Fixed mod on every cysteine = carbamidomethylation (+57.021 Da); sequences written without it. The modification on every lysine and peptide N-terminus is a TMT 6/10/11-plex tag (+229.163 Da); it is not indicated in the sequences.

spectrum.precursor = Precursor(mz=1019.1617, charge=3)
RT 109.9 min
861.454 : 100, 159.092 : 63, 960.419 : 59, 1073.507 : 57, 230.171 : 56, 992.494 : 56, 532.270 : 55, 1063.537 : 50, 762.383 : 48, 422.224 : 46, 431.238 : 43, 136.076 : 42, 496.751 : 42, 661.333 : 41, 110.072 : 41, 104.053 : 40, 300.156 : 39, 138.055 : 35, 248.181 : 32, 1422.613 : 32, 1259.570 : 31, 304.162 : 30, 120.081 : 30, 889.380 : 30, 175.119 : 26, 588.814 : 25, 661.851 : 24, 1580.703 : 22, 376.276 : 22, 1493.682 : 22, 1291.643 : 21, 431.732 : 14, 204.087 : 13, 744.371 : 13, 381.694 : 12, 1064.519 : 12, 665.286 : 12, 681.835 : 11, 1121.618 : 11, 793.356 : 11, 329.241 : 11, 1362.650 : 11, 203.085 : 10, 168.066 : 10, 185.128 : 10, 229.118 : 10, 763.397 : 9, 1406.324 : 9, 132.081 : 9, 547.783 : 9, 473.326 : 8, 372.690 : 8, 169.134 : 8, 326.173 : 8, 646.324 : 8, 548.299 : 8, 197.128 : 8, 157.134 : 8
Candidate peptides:
- STQDTVMALDALSAYWIASHTMEER | confident, 99%
Modified residues: only the fixed ones
Molecular formula: C129[13C]4H208N33[15N]O44S2
Intensity explained: 61%
Bond coverage: 15 of 24
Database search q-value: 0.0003
Neutral mass: 3054.463 Da
Order not shown by the fragments: S1-D4, L9-D10, A11-L12, A14-Y15, S19-H20, T21-E23
Ion assignments: y1+ = 175.119, y2+ = 304.162, y5+ = 665.286, y7+ = 889.380, y8+ = 960.419, y9+ = 1073.507, y10+ = 1259.570, y12+ = 1493.682, y13+ = 1580.703, b4+ = 661.333, b5+ = 762.383, b6+ = 861.454, b7+ = 992.494, b8+ = 1063.537, b10+ = 1291.643, b5-H2O+ = 744.371, int(AL-CO) = 157.134, int(AL) = 185.128, int(MA) = 203.085, int(LD) = 229.118, int(ALD) = 300.156, Imm-M = 104.053, Imm-H = 110.072, Imm-Y = 136.076, Imm-W = 159.092, tag ion = 230.171

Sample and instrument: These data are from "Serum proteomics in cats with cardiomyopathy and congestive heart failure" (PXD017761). The origin of the sample is Felis catus. Sample details: material: serum. The protease used was trypsin. The data come from Q Exactive.